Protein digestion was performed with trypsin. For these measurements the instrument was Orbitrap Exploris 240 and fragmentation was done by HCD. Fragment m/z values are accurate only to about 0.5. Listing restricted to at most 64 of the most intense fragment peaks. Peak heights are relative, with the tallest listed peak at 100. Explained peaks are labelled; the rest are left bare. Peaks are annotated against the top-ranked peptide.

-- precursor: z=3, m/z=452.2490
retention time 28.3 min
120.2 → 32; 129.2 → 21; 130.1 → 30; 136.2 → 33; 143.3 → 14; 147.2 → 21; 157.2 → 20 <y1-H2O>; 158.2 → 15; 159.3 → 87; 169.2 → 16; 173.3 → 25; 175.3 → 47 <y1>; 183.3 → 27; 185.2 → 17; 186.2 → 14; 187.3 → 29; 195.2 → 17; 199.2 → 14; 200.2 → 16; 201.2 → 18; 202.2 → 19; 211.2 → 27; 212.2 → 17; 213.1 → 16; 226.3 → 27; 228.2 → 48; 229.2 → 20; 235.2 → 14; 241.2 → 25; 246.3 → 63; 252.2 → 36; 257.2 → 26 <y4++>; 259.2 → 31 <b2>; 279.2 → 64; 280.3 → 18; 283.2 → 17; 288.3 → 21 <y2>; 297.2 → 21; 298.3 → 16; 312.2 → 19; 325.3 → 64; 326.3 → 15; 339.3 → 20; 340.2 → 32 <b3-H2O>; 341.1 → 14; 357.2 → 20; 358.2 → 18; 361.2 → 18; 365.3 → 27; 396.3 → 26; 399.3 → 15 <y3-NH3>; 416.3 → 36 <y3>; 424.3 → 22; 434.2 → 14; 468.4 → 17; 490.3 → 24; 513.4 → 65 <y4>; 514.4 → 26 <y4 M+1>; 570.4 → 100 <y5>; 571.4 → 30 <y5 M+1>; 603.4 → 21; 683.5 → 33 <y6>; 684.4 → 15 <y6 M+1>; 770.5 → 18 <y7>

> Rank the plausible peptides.
EEVQVSLGPQLR, 99%

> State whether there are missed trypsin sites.
No.

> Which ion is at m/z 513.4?
m/z 513.4 is labelled y4, which refers to the last 4 residues (PQLR), charge 1+.